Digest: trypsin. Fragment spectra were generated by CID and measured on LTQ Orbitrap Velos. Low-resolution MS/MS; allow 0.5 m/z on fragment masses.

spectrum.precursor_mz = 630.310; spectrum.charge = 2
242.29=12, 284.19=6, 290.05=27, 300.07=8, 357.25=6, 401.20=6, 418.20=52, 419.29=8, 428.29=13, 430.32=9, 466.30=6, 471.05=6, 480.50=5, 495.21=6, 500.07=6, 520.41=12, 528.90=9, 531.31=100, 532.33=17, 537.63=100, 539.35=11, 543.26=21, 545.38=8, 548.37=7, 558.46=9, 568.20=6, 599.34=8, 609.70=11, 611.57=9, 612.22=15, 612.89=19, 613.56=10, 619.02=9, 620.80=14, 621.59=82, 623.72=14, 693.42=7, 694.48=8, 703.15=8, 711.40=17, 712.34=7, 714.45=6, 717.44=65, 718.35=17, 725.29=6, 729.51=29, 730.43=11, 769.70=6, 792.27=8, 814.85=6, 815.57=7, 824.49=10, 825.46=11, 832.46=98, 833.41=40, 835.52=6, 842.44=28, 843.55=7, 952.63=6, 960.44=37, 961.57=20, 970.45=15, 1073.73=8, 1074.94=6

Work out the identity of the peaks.
290.05 is y2, 418.20 is y3, 531.31 is y4, 717.44 is y6, 832.46 is y7, 960.44 is y8, 537.63 is y9++, 300.07 is b3, 428.29 is b4, 543.26 is b5, 842.44 is b8, 970.45 is b9, 401.20 is y3-NH3, 612.22 is b6-H2O, 711.40 is b7-H2O, 824.49 is b8-H2O, 825.46 is b8-NH3, 952.63 is b9-H2O, 621.59 is precursor-H2O++, 419.29 is y3 isotope, 532.33 is y4 isotope, 718.35 is y6 isotope, 833.41 is y7 isotope, 843.55 is b8 isotope, 961.57 is y8 isotope

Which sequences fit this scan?
- GELQDSVLQDR 99%

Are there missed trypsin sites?
Zero.

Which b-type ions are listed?
b3, b4, b5, b8 and b9.

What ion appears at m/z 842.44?
The ion at m/z 842.44 is b8, corresponding to the first 8 residues (GELQDSVL), charge 1+.